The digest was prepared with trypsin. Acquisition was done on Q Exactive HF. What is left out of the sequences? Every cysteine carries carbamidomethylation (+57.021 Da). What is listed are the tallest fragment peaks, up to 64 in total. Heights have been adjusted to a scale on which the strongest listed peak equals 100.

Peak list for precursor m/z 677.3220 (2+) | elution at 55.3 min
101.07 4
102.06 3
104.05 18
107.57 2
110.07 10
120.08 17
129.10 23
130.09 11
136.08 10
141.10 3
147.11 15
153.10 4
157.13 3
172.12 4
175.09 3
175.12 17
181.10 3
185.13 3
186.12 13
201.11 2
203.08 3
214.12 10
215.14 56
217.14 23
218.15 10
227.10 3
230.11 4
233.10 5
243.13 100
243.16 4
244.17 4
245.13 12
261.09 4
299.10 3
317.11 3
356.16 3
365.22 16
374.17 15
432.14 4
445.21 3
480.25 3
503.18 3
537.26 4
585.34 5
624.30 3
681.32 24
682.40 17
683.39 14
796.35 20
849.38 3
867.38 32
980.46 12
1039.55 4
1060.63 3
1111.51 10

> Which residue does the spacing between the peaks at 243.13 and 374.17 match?
The distance between the peaks is 131.04, which fits the residue mass of methionine (M), 131.04.

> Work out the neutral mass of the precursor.
With 1.00728 as the proton mass, (m/z − 1.00728) × 2 = 1352.629 Da.

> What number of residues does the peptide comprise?
13 residues.

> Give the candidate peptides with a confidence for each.
IEMLADGSGDFAK
P(correct): 99%

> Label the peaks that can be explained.
102.06 E immonium
104.05 M immonium
120.08 F immonium
129.10 y1-H2O
130.09 y1-NH3
147.11 y1
157.13 internal-LA-CO
185.13 internal-LA
215.14 a2
217.14 internal-ML-CO
218.15 y2
233.10 internal-EM-CO
243.13 b2
245.13 internal-ML
261.09 internal-EM
317.11 internal-DGSG
356.16 b3-H2O
365.22 y3
374.17 b3
445.21 internal-EMLA
480.25 y4
537.26 y5
624.30 y6
681.32 y7
796.35 y8
849.38 y9-H2O
867.38 y9
980.46 y10
1111.51 y11

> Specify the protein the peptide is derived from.
Glutathione-dependent peroxiredoxin (SAMN04488557_2871, A0A1I7NQE0, Hyphomicrobium facile), residues 96 to 108 (shared; other genes: 1).

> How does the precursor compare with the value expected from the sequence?
The theoretical m/z is 677.3214, which gives an error of +0.9 ppm.

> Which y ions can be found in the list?
y1, y2, y3, y4, y5, y6, y7, y8, y9, y10 and y11.

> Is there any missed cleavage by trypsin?
Zero.